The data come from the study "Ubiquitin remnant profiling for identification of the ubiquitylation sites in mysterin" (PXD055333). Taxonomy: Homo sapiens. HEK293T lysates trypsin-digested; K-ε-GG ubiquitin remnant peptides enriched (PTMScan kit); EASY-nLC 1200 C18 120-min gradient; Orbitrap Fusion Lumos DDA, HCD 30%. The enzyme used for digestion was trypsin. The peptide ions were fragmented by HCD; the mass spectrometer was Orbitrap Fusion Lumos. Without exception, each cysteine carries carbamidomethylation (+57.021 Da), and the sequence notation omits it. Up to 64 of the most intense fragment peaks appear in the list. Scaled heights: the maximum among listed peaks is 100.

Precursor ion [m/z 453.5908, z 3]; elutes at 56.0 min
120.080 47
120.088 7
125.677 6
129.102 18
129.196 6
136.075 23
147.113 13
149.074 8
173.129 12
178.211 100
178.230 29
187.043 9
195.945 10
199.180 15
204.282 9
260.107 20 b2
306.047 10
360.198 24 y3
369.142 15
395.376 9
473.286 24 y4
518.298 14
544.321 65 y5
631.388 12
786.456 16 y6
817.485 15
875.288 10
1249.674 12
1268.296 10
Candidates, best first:
1. MQLTVK[GG]ALQGR, probability 99%
Modified residues: a diglycine remnant of ubiquitin on K6
Formula: C57H103N19O17S
Calculated mass: 1357.7500 Da
Matched intensity: 26%
Bonds covered: 5 of 10
Taxon: Homo sapiens
Observed mass: 1357.751 Da